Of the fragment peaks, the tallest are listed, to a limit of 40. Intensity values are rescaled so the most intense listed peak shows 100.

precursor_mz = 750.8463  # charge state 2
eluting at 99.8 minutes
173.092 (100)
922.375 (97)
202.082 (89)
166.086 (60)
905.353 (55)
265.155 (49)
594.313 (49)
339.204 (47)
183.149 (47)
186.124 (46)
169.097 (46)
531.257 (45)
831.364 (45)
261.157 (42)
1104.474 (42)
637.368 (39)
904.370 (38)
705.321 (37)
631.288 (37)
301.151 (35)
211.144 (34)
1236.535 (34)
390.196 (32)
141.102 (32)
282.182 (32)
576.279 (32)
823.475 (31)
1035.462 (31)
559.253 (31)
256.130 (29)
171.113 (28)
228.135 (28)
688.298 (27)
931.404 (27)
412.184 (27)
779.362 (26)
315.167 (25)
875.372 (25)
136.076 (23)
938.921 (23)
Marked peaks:
  166.086 y1 +F
  265.155 y2 +V
  171.113 b2 +LG
  228.135 b3 +G
  315.167 b4 +S
  576.279 b6 +NF
  705.321 b7 +E
  922.375 b9 +GC[+57.0215]
  1035.462 b10 +I
  1236.535 b12 +SN
  412.184 b5-NH3
  559.253 b6-NH3
  688.298 b7-NH3
  904.370 b9-H2O
  905.353 b9-NH3
  1104.474 b11-H2O
  202.082 int. GGS
  301.151 int. SNV
What it could be: {"LGGSNFEGC[+57.0215]ISNVF": "near certain"}
PTMs: carbamidomethylation on C9
Elemental formula: C65H97N17O22S
Bonds covered: 9 of 13
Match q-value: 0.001
Taxon: Homo sapiens
Measured neutral mass: 1499.678 Da
Residues whose order the peaks leave open: L1-G2, N5-F6, G8-C9, S11-N12

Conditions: Sampled organism(s): Homo sapiens. Sample details: material: decellularized lung tissue. Enzyme used for proteolysis: trypsin. Spectra from Orbitrap Fusion Lumos, fragmentation method HCD.